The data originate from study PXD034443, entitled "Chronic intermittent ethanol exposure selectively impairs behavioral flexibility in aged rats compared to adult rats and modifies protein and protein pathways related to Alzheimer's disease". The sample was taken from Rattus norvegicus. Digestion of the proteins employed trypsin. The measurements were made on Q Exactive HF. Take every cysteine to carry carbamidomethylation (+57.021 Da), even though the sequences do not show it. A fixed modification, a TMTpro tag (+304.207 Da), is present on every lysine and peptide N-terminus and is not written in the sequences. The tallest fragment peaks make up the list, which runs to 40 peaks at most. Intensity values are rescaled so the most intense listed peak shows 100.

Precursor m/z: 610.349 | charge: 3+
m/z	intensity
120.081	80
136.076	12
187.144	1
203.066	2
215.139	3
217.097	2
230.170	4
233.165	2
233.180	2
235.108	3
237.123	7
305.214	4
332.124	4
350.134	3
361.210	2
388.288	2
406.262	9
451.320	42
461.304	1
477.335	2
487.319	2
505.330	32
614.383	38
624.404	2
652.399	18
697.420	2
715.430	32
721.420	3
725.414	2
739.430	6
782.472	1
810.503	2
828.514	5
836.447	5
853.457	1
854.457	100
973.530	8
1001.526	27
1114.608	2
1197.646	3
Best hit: TVFSDFLTYK
Confidence: 0.99
Mods: only the fixed ones | Molecular formula: C75[13C]14H135N13[15N]4O23 | Calculated mass: 1828.0268 Da | Bonds covered: 9 of 9 | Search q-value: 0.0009 | Protein: Cathepsin B (Ctsb, P00787) | Species: Rattus norvegicus
Matched peaks: 120.081 -> F immonium, 136.076 -> Y immonium, 187.144 -> internal-LT-CO, 203.066 -> internal-SD, 215.139 -> internal-LT, 217.097 -> internal-FS-H2O, 235.108 -> internal-FS, 305.214 -> tag ion, 332.124 -> internal-FSD-H2O, 350.134 -> internal-FSD, 406.262 -> b1, 451.320 -> y1, 477.335 -> a2, 487.319 -> b2-H2O, 505.330 -> b2, 614.383 -> y2, 624.404 -> a3, 652.399 -> b3, 697.420 -> y3-H2O, 715.430 -> y3, 721.420 -> b4-H2O, 739.430 -> b4, 810.503 -> y4-H2O, 828.514 -> y4, 836.447 -> b5-H2O, 854.457 -> b5, 973.530 -> a6, 1001.526 -> b6, 1114.608 -> b7, 1197.646 -> b8-H2O